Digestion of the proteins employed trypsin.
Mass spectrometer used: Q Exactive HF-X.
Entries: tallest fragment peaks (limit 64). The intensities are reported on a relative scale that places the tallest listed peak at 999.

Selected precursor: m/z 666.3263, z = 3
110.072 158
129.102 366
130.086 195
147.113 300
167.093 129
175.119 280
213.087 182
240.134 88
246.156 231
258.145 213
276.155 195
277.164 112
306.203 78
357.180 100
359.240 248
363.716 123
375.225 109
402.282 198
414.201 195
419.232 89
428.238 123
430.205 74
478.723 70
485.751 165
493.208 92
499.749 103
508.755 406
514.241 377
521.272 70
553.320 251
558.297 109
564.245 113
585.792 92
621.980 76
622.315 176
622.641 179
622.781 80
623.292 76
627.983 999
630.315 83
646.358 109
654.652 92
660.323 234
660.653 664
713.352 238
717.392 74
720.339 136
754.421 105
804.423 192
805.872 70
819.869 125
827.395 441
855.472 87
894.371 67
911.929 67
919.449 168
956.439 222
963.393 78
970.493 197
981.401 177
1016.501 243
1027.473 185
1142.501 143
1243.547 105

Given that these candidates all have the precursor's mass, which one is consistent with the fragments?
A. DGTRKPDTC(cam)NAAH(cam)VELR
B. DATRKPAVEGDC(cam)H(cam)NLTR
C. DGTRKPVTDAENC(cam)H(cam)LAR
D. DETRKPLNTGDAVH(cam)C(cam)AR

Candidate C. Ion types: b and y; matched: 5 for A, 2 for B, 27 for C and 4 for D.

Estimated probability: 90%
Annotation: 175.119 is y1, 246.156 is y2, 359.240 is y3, 553.320 is y4, 277.164 is y4^2, 713.352 is y5, 357.180 is y5^2, 827.395 is y6, 414.201 is y6^2, 956.439 is y7, 478.723 is y7^2, 1027.473 is y8, 514.241 is y8^2, 1142.501 is y9, 1243.547 is y10, 720.339 is y12^2, 627.983 is y16^3, 430.205 is b4, 558.297 is b5, 754.421 is b7, 855.472 is b8, 428.238 is b8^2, 970.493 is b9, 485.751 is b9^2, 521.272 is b10^2, 585.792 is b11^2, 819.869 is b14^2, 911.929 is b16^2, 419.232 is b8-H2O^2, 660.323 is parent-H2O^3, 660.653 is parent-NH3^3, 110.072 is immonium H